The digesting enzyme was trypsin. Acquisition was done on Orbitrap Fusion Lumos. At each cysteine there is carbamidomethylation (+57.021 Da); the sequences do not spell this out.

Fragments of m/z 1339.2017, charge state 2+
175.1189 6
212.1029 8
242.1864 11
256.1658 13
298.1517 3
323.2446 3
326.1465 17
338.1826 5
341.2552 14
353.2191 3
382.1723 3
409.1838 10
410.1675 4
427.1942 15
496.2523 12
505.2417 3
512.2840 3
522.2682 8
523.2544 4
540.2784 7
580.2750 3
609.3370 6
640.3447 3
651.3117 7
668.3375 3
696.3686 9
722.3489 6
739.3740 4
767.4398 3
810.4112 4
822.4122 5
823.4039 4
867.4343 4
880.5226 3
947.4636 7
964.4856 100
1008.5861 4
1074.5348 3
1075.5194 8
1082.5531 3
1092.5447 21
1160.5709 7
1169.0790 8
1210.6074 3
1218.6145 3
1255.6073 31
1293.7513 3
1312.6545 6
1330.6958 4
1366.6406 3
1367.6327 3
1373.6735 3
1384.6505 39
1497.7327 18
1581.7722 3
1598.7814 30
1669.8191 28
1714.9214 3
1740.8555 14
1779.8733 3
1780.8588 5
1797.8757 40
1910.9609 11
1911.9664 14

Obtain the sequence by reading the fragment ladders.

The precursor, m/z 1339.2017 with charge state 2+, has neutral mass 2676.389 Da.

Start at 19.018 (water plus a proton) and follow the y series from the C-terminus:
y1 175.1189: +156.1011 = R
y2 338.1826: +163.0637 = Y
y4 496.2523: +158.0697 = possibly A + S, or G + T
y5 609.3370: +113.0847 = L/I
y6 696.3686: +87.0316 = S
y7 810.4112: +114.0426 = N
y8 867.4343: +57.0231 = G
y9 964.4856: +97.0513 = P
y10 1092.5447: +128.0591 = Q
y11 1255.6073: +163.0626 = Y
y12 1384.6505: +129.0432 = E
y13 1497.7327: +113.0822 = L/I
y14 1598.7814: +101.0487 = T
y15 1669.8191: +71.0377 = A
y16 1740.8555: +71.0364 = A
y17 1797.8757: +57.0202 = G
y18 1910.9609: +113.0852 = L/I
Remaining mass between the last y ion and MH+: 766.44 = a gap, not read here

Here is the b series, read from the N-terminus and starting from a proton (1.007):
b2 242.1864: +241.1791 = possibly K + L/I
b3 341.2552: +99.0688 = V
b 767.4398: +426.1846 = a gap, not read here
b 880.5226: +113.0828 = L/I
b 1008.5861: +128.0635 = possibly Q, or A + G
b 1293.7513: +285.1652 = possibly V + W

Reading, N- to C-terminus: [241.1791 Da]V[426.1846 Da]LGAATLEYQPGNSL[158.0697 Da]YR (unresolved stretches are given as masses). L is written for L/I.

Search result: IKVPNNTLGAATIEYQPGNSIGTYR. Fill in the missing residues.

IK accounts for the 241.1791 gap (calc. 241.179).
PNNT accounts for the 426.1846 gap (calc. 426.186).
GT accounts for the 158.0697 gap (calc. 158.069).
The whole peptide comes to 2676.387 Da, against 2676.389 measured.

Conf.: firm
Assignments: y1+ 175.12, PN internal 212.10, b2+ 242.19, b3-H2O+ 323.24, PNN internal 326.15, y2+ 338.18, b3+ 341.26, PNNT internal 427.19, y4+ 496.25, PNNTL internal 540.28, y5+ 609.34, y6+ 696.37, b7+ 767.44, y7+ 810.41, y8+ 867.43, b8+ 880.52, y9-NH3+ 947.46, y9+ 964.49, b10+ 1008.59, y10-H2O+ 1074.53, y10-NH3+ 1075.52, y10+ 1092.54, y22-NH3++ 1160.57, y22++ 1169.08, y23++ 1218.61, y11+ 1255.61, b13+ 1293.75, precursor-NH3++ 1330.70, y12-H2O+ 1366.64, y12-NH3+ 1367.63, y12+ 1384.65, y13+ 1497.73, y14+ 1598.78, y15+ 1669.82, y16+ 1740.86, y17-H2O+ 1779.87, y17-NH3+ 1780.86, y17+ 1797.88, y18+ 1910.96, y18+ 13C 1911.97